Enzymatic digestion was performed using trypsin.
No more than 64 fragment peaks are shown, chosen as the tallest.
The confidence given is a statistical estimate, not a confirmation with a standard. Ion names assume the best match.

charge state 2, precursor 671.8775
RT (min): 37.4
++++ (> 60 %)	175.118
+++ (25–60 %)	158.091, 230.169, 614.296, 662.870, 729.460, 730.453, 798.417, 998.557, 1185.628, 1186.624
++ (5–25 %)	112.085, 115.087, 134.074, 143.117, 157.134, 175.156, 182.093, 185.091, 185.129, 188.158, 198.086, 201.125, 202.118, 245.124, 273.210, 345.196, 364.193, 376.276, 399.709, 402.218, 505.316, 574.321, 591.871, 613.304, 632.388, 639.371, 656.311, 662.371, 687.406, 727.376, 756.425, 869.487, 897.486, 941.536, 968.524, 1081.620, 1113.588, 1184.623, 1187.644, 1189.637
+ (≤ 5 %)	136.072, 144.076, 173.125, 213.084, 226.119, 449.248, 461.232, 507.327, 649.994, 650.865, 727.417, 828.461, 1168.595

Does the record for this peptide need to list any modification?
Yes, it bears a TMT 6/10/11-plex tag on the N-terminus.

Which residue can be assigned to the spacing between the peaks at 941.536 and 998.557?
The residue matching the gap of 57.021 is glycine (G), residue mass 57.021.

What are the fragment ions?
  175.118 y1
  729.460 y7
  941.536 y9
  998.557 y10
  345.196 b1
  402.218 b2
  614.296 b4
  727.376 b5
  798.417 b6
  897.486 b7
  968.524 b8
  1081.620 b9
  158.091 y1-NH3
  245.124 y2-NH3
  869.487 a7
  662.870 p-H2O++
  157.134 int LA-CO
  185.129 int LA
  112.085 imm R-NH3
  230.169 intact tag

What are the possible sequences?
[+229.1629]-DGPDLAVALSR (0.99)

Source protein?
Diacylglycerol kinase (HaLaN_15648, A0A699ZH75, Haematococcus lacustris), residues 66 to 76 (other genes whose proteins hold it: 1).

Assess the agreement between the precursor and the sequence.
The calculated m/z comes out at 671.8800, for an error of -3.8 ppm.

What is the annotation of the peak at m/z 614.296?
The m/z 614.296 peak is b4, meaning the first 4 residues (DGPD), charge 1+.